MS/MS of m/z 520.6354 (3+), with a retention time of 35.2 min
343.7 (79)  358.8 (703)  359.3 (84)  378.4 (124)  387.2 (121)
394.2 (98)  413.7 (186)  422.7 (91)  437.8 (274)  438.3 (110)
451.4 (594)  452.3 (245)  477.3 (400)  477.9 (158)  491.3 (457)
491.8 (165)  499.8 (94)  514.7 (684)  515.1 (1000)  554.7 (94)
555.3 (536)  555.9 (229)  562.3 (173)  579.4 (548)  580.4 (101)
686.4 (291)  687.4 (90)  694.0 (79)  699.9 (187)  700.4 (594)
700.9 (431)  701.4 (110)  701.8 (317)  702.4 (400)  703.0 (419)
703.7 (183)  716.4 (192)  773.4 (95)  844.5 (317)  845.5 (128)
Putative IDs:
1. [TMTpro]-FPHSAHQK[TMTpro]	secure
Bonds covered: 6 of 7
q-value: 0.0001
Measured neutral mass: 1558.884 Da
Order not fixed by the main ion series: P2-H3
Interpreted peaks: y1 (451.4); y2 (579.4); y3 (716.4); y3 2+ (358.8); y4 2+ (394.2); y5 2+ (437.8); y7 2+ (554.7); b3 (686.4); b3 2+ (343.7); b4 (773.4); b4 2+ (387.2); b5 (844.5); b5 2+ (422.7); b6 2+ (491.3); b4-H2O 2+ (378.4); b5-H2O 2+ (413.7); precursor-H2O 3+ (514.7); y2 13C (580.4); b3 13C (687.4); b5 13C (845.5)

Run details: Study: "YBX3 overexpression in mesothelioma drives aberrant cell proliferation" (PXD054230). The sample under study is from Homo sapiens. Sample details: material: cultured cells; mixed conditions: mesothelioma patient-derived cell lines 7T, 8T, 13T and healthy primary control cells. enzyme=trypsin. Spectra were recorded on Orbitrap Fusion Lumos using CID fragmentation. Fragments were measured at unit resolution, so match them within 0.5 m/z.